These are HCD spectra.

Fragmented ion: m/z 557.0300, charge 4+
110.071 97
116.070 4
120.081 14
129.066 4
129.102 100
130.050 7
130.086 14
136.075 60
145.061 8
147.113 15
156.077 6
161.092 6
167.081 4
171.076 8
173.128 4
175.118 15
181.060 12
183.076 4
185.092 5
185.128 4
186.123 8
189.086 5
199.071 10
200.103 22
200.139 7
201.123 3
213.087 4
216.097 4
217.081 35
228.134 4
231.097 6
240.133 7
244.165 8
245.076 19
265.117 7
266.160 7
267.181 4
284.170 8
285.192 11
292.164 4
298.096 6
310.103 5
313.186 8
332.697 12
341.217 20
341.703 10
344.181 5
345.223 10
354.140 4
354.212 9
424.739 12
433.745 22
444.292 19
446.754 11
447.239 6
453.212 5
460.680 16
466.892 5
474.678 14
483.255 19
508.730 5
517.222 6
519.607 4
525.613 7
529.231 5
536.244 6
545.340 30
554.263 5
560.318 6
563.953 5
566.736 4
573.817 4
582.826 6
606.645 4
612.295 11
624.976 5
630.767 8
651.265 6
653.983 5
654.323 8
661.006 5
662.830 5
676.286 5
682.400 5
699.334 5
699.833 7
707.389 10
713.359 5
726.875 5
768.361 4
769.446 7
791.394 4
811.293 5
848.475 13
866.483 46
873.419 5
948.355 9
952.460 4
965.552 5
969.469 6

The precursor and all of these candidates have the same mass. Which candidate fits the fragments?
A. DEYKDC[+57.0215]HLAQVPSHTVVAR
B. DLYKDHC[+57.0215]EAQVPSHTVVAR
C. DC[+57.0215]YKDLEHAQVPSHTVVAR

Option: A; peptide: DEYKDC[+57.0215]HLAQVPSHTVVAR. Matches (b and y ions) = 21 for A, 14 for B and 14 for C.

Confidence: probable, 90%
Identified fragments: {"immonium H": 110.071, "immonium Y": 136.075, "int. PS-H2O": 167.081, "int. TV-CO": 173.128, "y1": 175.118, "int. PS": 185.092, "int. LA": 185.128, "int. AQ": 200.103, "int. QV-CO": 200.139, "int. TV": 201.123, "a2": 217.081, "int. QV": 228.134, "b2": 245.076, "int. YK": 292.164, "int. C[+57.0215]H": 298.096, "int. LAQ": 313.186, "y6-H2O++": 332.697, "y6++": 341.703, "y3": 345.223, "y8-H2O++": 424.739, "y8++": 433.745, "y4": 444.292, "b7++": 474.678, "y14+++": 525.613, "y5": 545.340, "y15+++": 563.953, "b9++": 566.736, "y11-H2O++": 573.817, "y11++": 582.826, "y16+++": 606.645, "b10++": 630.767, "b5": 651.265, "y17+++": 661.006, "y6": 682.400, "b6": 811.293, "y8-H2O": 848.475, "y8": 866.483, "b7": 948.355, "y9": 965.552}